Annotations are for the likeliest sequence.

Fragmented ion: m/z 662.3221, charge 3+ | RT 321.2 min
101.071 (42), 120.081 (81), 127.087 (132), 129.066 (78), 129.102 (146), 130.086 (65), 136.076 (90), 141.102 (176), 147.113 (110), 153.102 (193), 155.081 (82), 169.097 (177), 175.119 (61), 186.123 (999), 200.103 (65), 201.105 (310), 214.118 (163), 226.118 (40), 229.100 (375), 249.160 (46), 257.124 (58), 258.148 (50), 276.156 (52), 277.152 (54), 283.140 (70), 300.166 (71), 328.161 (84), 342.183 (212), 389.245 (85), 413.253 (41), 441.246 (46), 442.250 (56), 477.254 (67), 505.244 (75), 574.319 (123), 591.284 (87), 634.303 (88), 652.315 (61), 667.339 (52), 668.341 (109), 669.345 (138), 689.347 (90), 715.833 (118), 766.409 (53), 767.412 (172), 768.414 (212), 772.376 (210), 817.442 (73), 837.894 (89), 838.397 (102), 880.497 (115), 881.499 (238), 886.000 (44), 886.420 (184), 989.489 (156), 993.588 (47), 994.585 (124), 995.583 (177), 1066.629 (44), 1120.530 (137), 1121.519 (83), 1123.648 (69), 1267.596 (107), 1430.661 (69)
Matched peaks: 101.071: imm Q | 120.081: imm F | 129.102: y1-H2O | 130.086: y1-NH3 | 136.076: imm Y | 147.113: y1 | 186.123: a2 | 201.105: internal PM-CO | 214.118: b2 | 229.100: internal PM | 249.160: internal LY-CO | 258.148: y2-H2O | 276.156: y2 | 277.152: internal LY | 342.183: internal PML | 505.244: internal PMLY | 574.319: y5 | 591.284: y15^3+ | 634.303: y11^2+ | 652.315: internal PMLYF | 689.347: y6 | 715.833: y12^2+ | 772.376: y13^2+ | 817.442: y7 | 837.894: y14^2+ | 838.397: y14^2+ isotope | 886.420: y15^2+ | 989.489: y9 | 1120.530: y10 | 1267.596: y11 | 1430.661: y12
ID: NVPMLYFMGDKDGQLEK, firm
PTMs: none; Monoisotopic mass: 1983.9434 Da; Precursor mass error: +0.5 ppm; Bonds covered: 12 of 16; Protein match: A-kinase anchor protein 4 (AKAP4, Q5JQC9); Protein's organism: Homo sapiens; Residues the ladder does not order: N1-V2, G9-D10, G13-L15

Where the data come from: The material is from Homo sapiens. Sample conditions: material: ejaculated spermatozoa. Acquired with HCD fragmentation.